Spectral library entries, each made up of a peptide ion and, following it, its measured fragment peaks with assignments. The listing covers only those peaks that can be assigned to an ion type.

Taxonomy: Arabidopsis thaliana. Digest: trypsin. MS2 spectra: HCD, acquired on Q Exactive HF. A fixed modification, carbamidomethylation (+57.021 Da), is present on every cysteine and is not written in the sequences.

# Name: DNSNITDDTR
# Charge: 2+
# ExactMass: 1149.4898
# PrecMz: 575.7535
peak       m/z        intensidad asignación
1          175.120    71         y1
2          202.082    272        a2
3          212.066    122        b2-H2O
4          213.050    123        b2-NH3
5          230.077    467        b2
6          276.167    999        y2
7          299.097    119        b3-H2O
8          317.110    84         b3
9          391.194    101        y3
10         413.142    70         b4-H2O
11         431.154    69         b4
12         506.221    377        y4
13         607.268    1000       y5
14         720.358    386        y6
15         817.372    80         y7-NH3
16         834.399    231        y7
17         921.430    333        y8
Match probability: 99%

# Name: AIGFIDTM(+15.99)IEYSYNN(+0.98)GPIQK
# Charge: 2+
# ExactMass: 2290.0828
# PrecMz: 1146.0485
peak       m/z        intensidad asignación
1          120.081    136        F immonium
2          147.112    85         y1
3          157.134    185        a2
4          177.103    48         internal GF-CO
5          185.129    202        b2
6          205.096    122        internal GF
7          242.150    377        b3
8          257.160    137        y2-H2O
9          258.144    181        y2-NH3
10         275.172    285        y2
11         318.182    202        internal IGF
12         361.223    539        a4
13         364.117    51         internal DTM(+15.99)
14         389.218    672        b4
15         433.207    117        internal GFID
16         474.306    117        a5
17         485.307    280        y4
18         502.300    124        b5
19         542.330    1000       y5
20         617.324    84         b6
21         657.356    413        y6
22         718.372    48         b7
23         771.402    251        y7
24         865.413    146        b8
25         934.461    197        y8
26         978.505    50         b9
27         1021.502   394        y9
28         1184.558   318        y10
29         1313.599   385        y11
30         1426.695   153        y12
31         1573.707   87         y13
32         1789.815   160        y15
Match probability: 99%

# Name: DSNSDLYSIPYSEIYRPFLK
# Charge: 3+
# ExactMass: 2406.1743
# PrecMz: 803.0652
peak       m/z        intensidad asignación
1          120.081    122        F immonium
2          129.102    89         y1-H2O
3          136.076    166        Y immonium
4          147.113    119        y1
5          173.129    120        internal SI-CO
6          175.071    139        a2
7          201.123    126        internal SI
8          202.083    230        internal SN
9          203.066    109        b2
10         229.118    248        internal DL
11         299.098    137        b3-H2O
12         317.110    229        b3
13         346.176    146        internal LYS-H2O
14         364.184    93         internal LYS
15         404.141    129        b4
16         501.156    120        b5-H2O
17         504.316    121        y4
18         519.166    133        b5
19         706.883    1000       y11^2
20         763.434    173        y12^2
21         806.943    208        y13^2
22         888.469    287        y14^2
23         945.017    103        y15^2
24         1152.628   129        y9
25         1412.761   580        y11
Match probability: 99%